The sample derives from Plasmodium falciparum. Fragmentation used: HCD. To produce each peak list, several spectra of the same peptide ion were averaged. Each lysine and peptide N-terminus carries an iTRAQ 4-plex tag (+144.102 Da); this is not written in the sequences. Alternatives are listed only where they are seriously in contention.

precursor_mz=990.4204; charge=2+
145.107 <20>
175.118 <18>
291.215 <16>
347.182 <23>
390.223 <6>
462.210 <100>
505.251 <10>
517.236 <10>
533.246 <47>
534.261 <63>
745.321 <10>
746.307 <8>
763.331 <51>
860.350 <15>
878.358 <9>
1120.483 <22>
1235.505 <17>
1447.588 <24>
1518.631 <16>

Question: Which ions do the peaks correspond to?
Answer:
* 145.107 = intact tag
* 175.118 = y1
* 347.182 = b1
* 462.210 = b2
* 505.251 = a3
* 517.236 = y5-NH3
* 533.246 = b3
* 534.261 = y5
* 745.321 = b5
* 746.307 = y7-NH3
* 763.331 = y7
* 860.350 = b6
* 878.358 = y8
* 1120.483 = y10
* 1235.505 = y11
* 1447.588 = y13
* 1518.631 = y14

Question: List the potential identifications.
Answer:
- W(ox)DAPDDELDNDNSSAR - almost certain, 99%